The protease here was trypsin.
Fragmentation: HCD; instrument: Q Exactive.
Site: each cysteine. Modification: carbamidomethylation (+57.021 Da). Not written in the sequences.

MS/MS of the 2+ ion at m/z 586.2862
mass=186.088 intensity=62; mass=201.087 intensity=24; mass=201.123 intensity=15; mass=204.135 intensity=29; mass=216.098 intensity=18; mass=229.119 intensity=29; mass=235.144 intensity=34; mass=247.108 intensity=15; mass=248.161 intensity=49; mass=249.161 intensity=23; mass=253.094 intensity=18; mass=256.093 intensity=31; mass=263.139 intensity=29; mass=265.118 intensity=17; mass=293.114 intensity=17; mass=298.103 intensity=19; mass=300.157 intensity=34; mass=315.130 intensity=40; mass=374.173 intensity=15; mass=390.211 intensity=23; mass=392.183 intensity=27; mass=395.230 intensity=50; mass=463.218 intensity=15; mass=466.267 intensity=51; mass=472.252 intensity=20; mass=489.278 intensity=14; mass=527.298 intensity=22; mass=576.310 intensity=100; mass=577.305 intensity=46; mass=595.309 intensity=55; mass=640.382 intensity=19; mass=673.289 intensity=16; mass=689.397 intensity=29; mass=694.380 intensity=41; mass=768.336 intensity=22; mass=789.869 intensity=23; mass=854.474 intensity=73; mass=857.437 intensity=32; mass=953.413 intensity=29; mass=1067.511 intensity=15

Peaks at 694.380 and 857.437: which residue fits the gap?
The interval measures 163.057 and matches tyrosine (Y), residue mass 163.063.

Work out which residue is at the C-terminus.
Lysine [K].

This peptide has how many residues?
10 residues.

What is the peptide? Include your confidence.
NAEYVEAFTK (99%)

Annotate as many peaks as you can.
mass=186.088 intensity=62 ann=b2; mass=201.087 intensity=24 ann=?; mass=201.123 intensity=15 ann=?; mass=204.135 intensity=29 ann=?; mass=216.098 intensity=18 ann=?; mass=229.119 intensity=29 ann=?; mass=235.144 intensity=34 ann=?; mass=247.108 intensity=15 ann=?; mass=248.161 intensity=49 ann=y2; mass=249.161 intensity=23 ann=?; mass=253.094 intensity=18 ann=?; mass=256.093 intensity=31 ann=?; mass=263.139 intensity=29 ann=?; mass=265.118 intensity=17 ann=?; mass=293.114 intensity=17 ann=?; mass=298.103 intensity=19 ann=b3-NH3; mass=300.157 intensity=34 ann=int VEA; mass=315.130 intensity=40 ann=b3; mass=374.173 intensity=15 ann=int EYV-H2O; mass=390.211 intensity=23 ann=?; mass=392.183 intensity=27 ann=int EYV; mass=395.230 intensity=50 ann=y3; mass=463.218 intensity=15 ann=int AEYV; mass=466.267 intensity=51 ann=y4; mass=472.252 intensity=20 ann=?; mass=489.278 intensity=14 ann=?; mass=527.298 intensity=22 ann=?; mass=576.310 intensity=100 ann=?; mass=577.305 intensity=46 ann=y5-H2O; mass=595.309 intensity=55 ann=y5; mass=640.382 intensity=19 ann=?; mass=673.289 intensity=16 ann=?; mass=689.397 intensity=29 ann=?; mass=694.380 intensity=41 ann=y6; mass=768.336 intensity=22 ann=?; mass=789.869 intensity=23 ann=?; mass=854.474 intensity=73 ann=?; mass=857.437 intensity=32 ann=y7; mass=953.413 intensity=29 ann=?; mass=1067.511 intensity=15 ann=?

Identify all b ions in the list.
b2 and b3.

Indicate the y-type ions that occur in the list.
y2, y3, y4, y5, y6 and y7.